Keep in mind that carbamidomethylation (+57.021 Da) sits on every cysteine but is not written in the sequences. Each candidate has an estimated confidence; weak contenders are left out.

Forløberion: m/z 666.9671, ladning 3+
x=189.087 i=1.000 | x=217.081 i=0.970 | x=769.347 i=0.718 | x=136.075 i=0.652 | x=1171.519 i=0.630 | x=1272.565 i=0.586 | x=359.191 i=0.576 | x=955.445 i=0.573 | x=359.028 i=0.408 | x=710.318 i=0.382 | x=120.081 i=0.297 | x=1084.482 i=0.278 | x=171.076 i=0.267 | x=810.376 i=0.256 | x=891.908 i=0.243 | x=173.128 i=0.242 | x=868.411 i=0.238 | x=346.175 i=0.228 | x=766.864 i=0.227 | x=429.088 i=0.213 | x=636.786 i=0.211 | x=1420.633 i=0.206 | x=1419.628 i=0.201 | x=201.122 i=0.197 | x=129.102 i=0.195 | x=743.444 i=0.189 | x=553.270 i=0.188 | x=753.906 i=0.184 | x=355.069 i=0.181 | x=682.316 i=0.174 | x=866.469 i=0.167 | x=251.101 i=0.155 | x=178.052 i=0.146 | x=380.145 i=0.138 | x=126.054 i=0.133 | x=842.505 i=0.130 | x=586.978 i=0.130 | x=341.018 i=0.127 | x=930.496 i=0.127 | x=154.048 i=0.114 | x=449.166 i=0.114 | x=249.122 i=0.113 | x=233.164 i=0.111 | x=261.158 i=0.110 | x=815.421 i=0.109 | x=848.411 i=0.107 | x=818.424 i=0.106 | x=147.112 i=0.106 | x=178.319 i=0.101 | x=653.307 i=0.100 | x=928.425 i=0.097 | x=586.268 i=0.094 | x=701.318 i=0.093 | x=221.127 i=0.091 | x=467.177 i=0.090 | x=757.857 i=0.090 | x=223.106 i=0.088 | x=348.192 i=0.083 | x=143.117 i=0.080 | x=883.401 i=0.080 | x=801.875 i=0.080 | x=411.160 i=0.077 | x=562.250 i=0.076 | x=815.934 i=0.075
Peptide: SEYSLFTSESVSEGHPDK
Confidence: near certain
Other possibilities: none found
Mods: none
Error: -3.0 ppm
Matched intensity: 76%
Bond coverage: 14 of 17
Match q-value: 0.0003
Assigned peaks: 147.112 y1 +K; 359.191 y3 +PD; 553.270 y5 +GH; 682.316 y6 +E; 769.347 y7 +S; 868.411 y8 +V; 955.445 y9 +S; 1084.482 y10 +E; 1171.519 y11 +S; 586.268 y11(2+); 1272.565 y12 +T; 636.786 y12(2+); 1419.628 y13 +F; 710.318 y13(2+); 766.864 y14(2+) +L; 810.376 y15(2+) +S; 891.908 y16(2+) +Y; 217.081 b2 +SE; 380.145 b3 +Y; 467.177 b4 +S; 129.102 y1-H2O; 701.318 y13-H2O(2+); 757.857 y14-H2O(2+); 801.875 y15-NH3(2+); 883.401 y16-NH3(2+); 449.166 b4-H2O; 562.250 b5-H2O; 189.087 a2; 173.128 internal SL-CO; 201.122 internal SL; 221.127 internal FT-CO; 223.106 internal YS-CO; 233.164 internal LF-CO; 249.122 internal FT; 251.101 internal YS; 261.158 internal LF; 348.192 internal SLF; 411.160 internal SEGH; 120.081 Imm-F; 136.075 Imm-Y; 1420.633 y13+i

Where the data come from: Proteins were digested with trypsin. The mass spectrometer used was LTQ Orbitrap Elite, with HCD as the fragmentation method.